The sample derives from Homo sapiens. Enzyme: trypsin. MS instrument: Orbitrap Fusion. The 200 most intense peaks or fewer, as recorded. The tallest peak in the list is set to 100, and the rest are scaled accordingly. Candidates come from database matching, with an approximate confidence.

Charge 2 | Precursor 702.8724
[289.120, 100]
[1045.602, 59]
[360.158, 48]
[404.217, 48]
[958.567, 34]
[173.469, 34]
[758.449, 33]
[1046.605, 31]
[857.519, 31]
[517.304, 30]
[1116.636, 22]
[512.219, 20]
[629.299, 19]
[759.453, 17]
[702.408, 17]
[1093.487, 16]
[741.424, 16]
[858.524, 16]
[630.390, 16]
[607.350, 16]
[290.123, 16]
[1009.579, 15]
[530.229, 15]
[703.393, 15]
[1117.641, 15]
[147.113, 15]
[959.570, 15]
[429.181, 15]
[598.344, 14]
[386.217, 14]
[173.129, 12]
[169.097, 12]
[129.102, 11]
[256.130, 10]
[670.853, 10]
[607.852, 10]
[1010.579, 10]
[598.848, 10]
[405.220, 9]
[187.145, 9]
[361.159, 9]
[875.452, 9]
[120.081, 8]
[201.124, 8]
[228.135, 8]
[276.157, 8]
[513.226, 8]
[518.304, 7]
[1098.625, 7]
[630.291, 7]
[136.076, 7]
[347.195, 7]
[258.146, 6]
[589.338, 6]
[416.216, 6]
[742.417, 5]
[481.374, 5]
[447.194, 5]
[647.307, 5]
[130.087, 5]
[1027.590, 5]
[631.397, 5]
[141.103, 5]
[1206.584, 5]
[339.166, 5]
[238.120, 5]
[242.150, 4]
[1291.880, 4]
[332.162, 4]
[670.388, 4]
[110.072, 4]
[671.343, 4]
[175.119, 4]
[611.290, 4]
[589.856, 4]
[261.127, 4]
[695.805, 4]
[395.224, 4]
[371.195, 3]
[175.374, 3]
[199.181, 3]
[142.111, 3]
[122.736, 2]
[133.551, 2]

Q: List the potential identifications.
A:
1. (fo)-YPASTVQILGAEK - probable

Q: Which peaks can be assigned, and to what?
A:
289.120  b2
1045.602  y10
360.158  b3
404.217  y4
958.567  y9
758.449  y7
1046.605  y10 13C
857.519  y8
517.304  y5
1116.636  y11
629.299  b6-H2O
759.453  y7 13C
741.424  y7-NH3
858.524  y8 13C
630.390  y6
607.350  y12(2+)
290.123  b2 13C
530.229  b5-H2O
1117.641  y11 13C
147.113  y1
959.570  y9 13C
429.181  b4-H2O
598.344  y12-H2O(2+)
173.129  internal-TV-CO
169.097  internal-PA
129.102  y1-H2O
256.130  internal-PAS
607.852  y12(2+) 13C
598.848  y12-H2O(2+) 13C
405.220  y4 13C
361.159  b3 13C
201.124  internal-TV
228.135  internal-VQ
276.157  y2
518.304  y5 13C
1098.625  y11-H2O
136.076  Imm-Y
347.195  y3
258.146  y2-H2O
416.216  internal-STVQ
447.194  b4
647.307  b6
130.087  y1-NH3
1027.590  y10-H2O
631.397  y6 13C
141.103  internal-PA-CO
238.120  internal-PAS-H2O
332.162  a3
261.127  a2
371.195  internal-LGAE

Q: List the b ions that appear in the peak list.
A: b2, b3, b4 and b6.

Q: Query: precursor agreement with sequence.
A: The error is +0.4 ppm, given a calculated m/z of 702.8721.

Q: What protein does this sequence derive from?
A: Nucleolar protein 56 (NOP56, O00567), residues 321 to 333.

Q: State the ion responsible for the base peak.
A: Assignment for m/z 289.120: b2, i.e. the first 2 residues (YP), charge 1+.